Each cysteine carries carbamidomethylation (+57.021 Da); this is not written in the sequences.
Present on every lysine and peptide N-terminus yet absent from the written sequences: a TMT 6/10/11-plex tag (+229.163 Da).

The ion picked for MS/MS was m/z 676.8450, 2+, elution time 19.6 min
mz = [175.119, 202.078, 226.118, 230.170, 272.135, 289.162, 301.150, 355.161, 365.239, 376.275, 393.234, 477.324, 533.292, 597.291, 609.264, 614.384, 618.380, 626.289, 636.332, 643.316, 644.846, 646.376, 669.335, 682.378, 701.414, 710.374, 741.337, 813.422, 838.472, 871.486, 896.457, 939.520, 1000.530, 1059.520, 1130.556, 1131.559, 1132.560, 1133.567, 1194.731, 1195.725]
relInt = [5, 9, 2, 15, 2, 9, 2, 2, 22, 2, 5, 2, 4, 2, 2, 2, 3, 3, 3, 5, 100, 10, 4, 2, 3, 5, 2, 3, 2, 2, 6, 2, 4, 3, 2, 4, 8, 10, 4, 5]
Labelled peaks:
| m/z | ion |
|---|---|
| 175.119 | y1 |
| 289.162 | y2 |
| 643.316 | y5 |
| 813.422 | y7 |
| 393.234 | b1 |
| 597.291 | b3 |
| 710.374 | b4 |
| 272.135 | y2-NH3 |
| 626.289 | y5-NH3 |
| 896.457 | y8-CH4SO |
| 533.292 | b3-CH4SO |
| 646.376 | b4-CH4SO |
| 871.486 | b6-CH4SO |
| 1000.530 | b7-CH4SO |
| 365.239 | a1 |
| 682.378 | a4 |
| 644.846 | precursor-CH4SO 2+ |
| 355.161 | internal-PQE |
| 230.170 | cleaved tag |
Possible sequences: {"YM(+15.99)GLPQENR": "99%"}
Chemical formula: C55[13C]4H94N15[15N]O18S
Monoisotopic mass: 1351.6757 Da
Bonds covered: 6 of 8
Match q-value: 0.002
Observed mass: 1351.675 Da

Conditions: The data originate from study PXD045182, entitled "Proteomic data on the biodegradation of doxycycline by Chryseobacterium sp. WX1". The sample is from Chryseobacterium sp. P567. Experimental condition: strain: WX1; material: cells; time: 24 h; medium: doxycycline degradation medium. For digestion, trypsin was used. Instrument used: Orbitrap Exploris 480. Fragmentation used: HCD.